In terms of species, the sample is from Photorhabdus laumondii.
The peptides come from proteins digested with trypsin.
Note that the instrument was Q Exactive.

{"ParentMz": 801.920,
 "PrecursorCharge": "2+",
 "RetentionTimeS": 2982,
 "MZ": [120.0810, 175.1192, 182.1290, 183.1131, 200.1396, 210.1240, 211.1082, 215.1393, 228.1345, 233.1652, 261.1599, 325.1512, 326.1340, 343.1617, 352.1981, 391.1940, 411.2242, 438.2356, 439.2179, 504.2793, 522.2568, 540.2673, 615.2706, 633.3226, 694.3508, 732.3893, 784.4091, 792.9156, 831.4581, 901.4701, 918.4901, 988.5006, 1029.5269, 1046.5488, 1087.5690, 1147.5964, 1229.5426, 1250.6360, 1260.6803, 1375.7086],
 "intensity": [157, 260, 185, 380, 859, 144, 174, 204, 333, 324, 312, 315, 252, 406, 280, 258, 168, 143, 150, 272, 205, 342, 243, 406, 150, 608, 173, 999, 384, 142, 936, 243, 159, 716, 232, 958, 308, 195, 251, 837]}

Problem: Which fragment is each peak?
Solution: 175.1192 is y1; 391.1940 is y3; 504.2793 is y4; 633.3226 is y5; 732.3893 is y6; 831.4581 is y7; 918.4901 is y8; 1046.5488 is y9; 1147.5964 is y10; 1260.6803 is y11; 1375.7086 is y12; 228.1345 is b2; 343.1617 is b3; 901.4701 is y8-NH3; 1029.5269 is y9-NH3; 210.1240 is b2-H2O; 211.1082 is b2-NH3; 325.1512 is b3-H2O; 326.1340 is b3-NH3; 438.2356 is b4-H2O; 439.2179 is b4-NH3; 540.2673 is b5-NH3; 200.1396 is a2; 792.9156 is prec-H2O 2+; 215.1393 is internal-LT

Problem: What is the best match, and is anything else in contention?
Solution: QVDLTQSVVELSER (prob. 0.99)

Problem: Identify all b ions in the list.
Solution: b2 and b3.

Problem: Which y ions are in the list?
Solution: y1, y3, y4, y5, y6, y7, y8, y9, y10, y11 and y12.